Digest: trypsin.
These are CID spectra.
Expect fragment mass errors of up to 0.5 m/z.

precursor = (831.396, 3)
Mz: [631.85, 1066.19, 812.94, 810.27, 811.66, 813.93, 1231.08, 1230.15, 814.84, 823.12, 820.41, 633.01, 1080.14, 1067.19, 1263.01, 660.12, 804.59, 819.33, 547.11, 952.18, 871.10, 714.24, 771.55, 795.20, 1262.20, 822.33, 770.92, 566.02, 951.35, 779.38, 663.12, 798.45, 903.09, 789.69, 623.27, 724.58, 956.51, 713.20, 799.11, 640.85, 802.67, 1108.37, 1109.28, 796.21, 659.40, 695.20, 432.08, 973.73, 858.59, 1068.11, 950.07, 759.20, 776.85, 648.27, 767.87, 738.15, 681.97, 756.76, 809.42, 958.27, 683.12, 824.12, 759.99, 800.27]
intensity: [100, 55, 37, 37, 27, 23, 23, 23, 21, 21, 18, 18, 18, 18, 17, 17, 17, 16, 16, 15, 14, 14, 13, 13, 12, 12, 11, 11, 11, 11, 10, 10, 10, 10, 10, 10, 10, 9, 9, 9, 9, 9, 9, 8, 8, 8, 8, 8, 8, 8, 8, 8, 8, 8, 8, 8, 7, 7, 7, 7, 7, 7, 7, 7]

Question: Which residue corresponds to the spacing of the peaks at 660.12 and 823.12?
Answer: With a residue mass of 163.06, tyrosine (Y) matches the gap of 163.00.

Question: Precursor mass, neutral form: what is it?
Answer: Neutral mass = 3 × (m/z − 1.00728) = 2491.166 Da.

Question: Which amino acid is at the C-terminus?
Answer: R, arginine.

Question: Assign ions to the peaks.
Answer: {"432.08": "y(4)", "547.11": "y(5)", "660.12": "y(6)", "823.12": "y(7)", "952.18": "y(8)", "1066.19": "y(9)", "1262.20": "y(11)", "631.85": "y(11) 2+", "724.58": "y(13) 2+", "767.87": "y(14) 2+", "811.66": "y(15) 2+", "871.10": "b(7)", "958.27": "b(8)", "1230.15": "b(11)", "770.92": "b(14) 2+", "973.73": "b(17) 2+", "858.59": "y(16)-H2O 2+", "824.12": "y(7) isotope", "1067.19": "y(9) isotope"}

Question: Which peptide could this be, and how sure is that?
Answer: FKDGYM(ox)ISSGQPVNEYIDSAVR - 0.99

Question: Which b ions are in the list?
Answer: b7, b8, b11, b14 and b17.